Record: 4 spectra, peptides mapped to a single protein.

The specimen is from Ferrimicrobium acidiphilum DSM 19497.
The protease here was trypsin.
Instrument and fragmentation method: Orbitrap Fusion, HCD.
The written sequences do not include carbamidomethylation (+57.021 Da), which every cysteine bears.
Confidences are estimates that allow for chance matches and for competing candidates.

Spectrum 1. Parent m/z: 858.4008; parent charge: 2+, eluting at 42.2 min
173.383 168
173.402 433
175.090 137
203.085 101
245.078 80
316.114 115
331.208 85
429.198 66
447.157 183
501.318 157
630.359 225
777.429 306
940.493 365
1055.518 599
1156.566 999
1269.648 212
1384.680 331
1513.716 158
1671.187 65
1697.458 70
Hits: {"MAEDLTDYFEGLGVR": "99%"}
Assignments: [(1156.566, "y10"), (1055.518, "y9"), (940.493, "y8"), (1384.680, "y12"), (777.429, "y7"), (630.359, "y6"), (1269.648, "y11"), (447.157, "b4"), (1513.716, "y13"), (501.318, "y5"), (175.090, "a2"), (316.114, "internal AED"), (203.085, "b2"), (331.208, "y3"), (245.078, "internal ED"), (429.198, "internal AEDL")]

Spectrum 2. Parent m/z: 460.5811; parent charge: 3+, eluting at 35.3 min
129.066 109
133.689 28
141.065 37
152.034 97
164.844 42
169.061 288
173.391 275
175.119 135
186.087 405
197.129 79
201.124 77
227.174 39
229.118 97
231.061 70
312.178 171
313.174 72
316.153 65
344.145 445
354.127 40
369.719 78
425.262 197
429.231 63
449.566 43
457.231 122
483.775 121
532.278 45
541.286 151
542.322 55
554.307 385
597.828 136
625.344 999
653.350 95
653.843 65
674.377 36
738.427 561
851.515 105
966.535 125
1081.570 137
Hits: {"GQIDDLLAEIHR": "99%"}
Assignments: [(625.344, "y5"), (738.427, "y6"), (344.145, "internal IDD"), (186.087, "b2"), (554.307, "y4"), (169.061, "b2-17"), (425.262, "y3"), (312.178, "y2"), (541.286, "y9^2"), (1081.570, "y9"), (597.828, "y10^2"), (175.119, "y1"), (966.535, "y8"), (457.231, "internal IDDL"), (483.775, "y8^2"), (851.515, "y7"), (229.118, "internal ID"), (653.350, "y11-17^2"), (369.719, "y6^2"), (201.124, "internal ID-28"), (313.174, "y5^2"), (231.061, "internal DD"), (532.278, "y9-18^2"), (227.174, "internal LL")]

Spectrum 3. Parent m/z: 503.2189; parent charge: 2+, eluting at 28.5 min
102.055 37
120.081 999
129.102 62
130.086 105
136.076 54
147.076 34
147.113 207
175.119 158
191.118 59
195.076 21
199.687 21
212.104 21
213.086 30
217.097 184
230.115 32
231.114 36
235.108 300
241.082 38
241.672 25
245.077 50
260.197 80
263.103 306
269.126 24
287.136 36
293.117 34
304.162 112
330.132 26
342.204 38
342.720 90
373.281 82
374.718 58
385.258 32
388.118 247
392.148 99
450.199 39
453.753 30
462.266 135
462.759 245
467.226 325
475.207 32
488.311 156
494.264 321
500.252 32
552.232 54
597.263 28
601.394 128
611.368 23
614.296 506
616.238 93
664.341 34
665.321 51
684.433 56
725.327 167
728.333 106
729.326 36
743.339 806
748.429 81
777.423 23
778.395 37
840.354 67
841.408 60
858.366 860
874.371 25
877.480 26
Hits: {"FDEFYER": "99%"}
Assignments: [(120.081, "immonium F"), (858.366, "y6"), (743.339, "y5"), (614.296, "y4"), (467.226, "y3"), (263.103, "b2"), (235.108, "a2"), (725.327, "y5-18"), (175.119, "y1"), (304.162, "y2"), (392.148, "b3"), (840.354, "y6-18"), (136.076, "immonium Y"), (245.077, "internal DE"), (450.199, "y3-17"), (102.055, "immonium E"), (287.136, "y2-17"), (293.117, "internal YE"), (597.263, "y4-17")]

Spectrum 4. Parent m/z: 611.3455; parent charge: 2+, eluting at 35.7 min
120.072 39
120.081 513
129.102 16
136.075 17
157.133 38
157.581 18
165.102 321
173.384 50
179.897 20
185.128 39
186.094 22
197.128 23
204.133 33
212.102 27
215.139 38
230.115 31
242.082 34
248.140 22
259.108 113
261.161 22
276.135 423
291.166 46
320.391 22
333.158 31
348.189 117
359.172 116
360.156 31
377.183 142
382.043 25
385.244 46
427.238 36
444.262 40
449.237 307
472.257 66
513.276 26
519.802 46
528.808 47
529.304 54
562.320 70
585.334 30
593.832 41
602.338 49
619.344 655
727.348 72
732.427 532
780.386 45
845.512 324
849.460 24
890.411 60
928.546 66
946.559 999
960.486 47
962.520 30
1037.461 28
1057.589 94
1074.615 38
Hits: {"FQTLLGITGSGK": "99%"}
Assignments: [(946.559, "y10"), (619.344, "y7"), (732.427, "y8"), (120.081, "immonium F"), (276.135, "b2"), (845.512, "y9"), (449.237, "y5"), (377.183, "b3"), (348.189, "y4"), (359.172, "b3-18"), (259.108, "b2-17"), (562.320, "y6"), (928.546, "y10-18"), (472.257, "b4-18"), (529.304, "y11-17^2"), (602.338, "precursor-18^2"), (528.808, "y11-18^2"), (385.244, "internal TLLG"), (291.166, "y3"), (1074.615, "y11"), (215.139, "internal TL"), (204.133, "y2"), (360.156, "b3-17"), (230.115, "internal QT"), (212.102, "internal QT-18"), (197.128, "internal TL-18"), (248.140, "a2"), (129.102, "y1-18")]

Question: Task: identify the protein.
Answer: UvrABC system protein B (uvrB2, A0A0D8FUI3).

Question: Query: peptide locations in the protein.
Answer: FQTLLGITGSGK (33-44), FDEFYER (377-383), GQIDDLLAEIHR (427-438), MAEDLTDYFEGLGVR (455-469).

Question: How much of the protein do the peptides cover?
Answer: Covered: 46 of 661 residues = 7%.